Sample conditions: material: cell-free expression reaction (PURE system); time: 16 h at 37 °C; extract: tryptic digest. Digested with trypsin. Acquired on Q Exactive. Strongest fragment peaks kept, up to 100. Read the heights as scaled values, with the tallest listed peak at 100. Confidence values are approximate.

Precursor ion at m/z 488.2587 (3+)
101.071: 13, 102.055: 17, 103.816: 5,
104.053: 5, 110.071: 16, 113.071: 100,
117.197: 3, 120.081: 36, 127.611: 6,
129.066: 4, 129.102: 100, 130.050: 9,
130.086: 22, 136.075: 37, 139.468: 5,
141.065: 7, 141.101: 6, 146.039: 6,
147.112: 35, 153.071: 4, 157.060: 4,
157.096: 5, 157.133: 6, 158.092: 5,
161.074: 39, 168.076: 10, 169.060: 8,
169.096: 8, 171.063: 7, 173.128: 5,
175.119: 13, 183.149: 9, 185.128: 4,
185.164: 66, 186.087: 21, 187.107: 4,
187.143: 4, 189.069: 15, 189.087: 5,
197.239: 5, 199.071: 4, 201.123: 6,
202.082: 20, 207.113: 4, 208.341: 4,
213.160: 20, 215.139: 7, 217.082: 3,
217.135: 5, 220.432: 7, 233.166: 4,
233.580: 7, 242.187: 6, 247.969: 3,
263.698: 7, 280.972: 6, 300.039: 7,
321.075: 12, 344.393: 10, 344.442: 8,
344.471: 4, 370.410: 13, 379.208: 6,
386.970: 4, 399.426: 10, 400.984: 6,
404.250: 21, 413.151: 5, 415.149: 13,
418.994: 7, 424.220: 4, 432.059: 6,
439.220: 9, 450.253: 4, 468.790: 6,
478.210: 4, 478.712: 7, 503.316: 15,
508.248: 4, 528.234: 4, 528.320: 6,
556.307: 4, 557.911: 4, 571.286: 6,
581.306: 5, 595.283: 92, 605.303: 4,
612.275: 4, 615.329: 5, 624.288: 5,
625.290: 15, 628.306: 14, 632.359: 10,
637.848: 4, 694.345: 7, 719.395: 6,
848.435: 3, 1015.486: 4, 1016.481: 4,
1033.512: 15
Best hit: GMLKGQESEVTGVK
Confidence: 99%
Theoretical neutral mass: 1461.7497 Da
Mass error: +3.1 ppm
Intensity explained: 29%
Backbone bonds with an ion: 9 of 13
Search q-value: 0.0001
Precursor neutral mass: 1461.754 Da
Stretches of unproven order: G1-M2, G5-Q6, T11-V13
Marked peaks: 101.071 -> immonium Q, 102.055 -> immonium E, 104.053 -> immonium M, 129.102 -> y1-H2O, 130.086 -> y1-NH3, 147.112 -> y1, 161.074 -> a2, 189.069 -> b2, 207.113 -> b4-NH3++, 404.250 -> y4, 503.316 -> y5, 508.248 -> y10-H2O++, 581.306 -> y11++, 615.329 -> b6, 632.359 -> y6, 637.848 -> y12++, 719.395 -> y7, 848.435 -> y8, 1016.481 -> y10-NH3, 1033.512 -> y10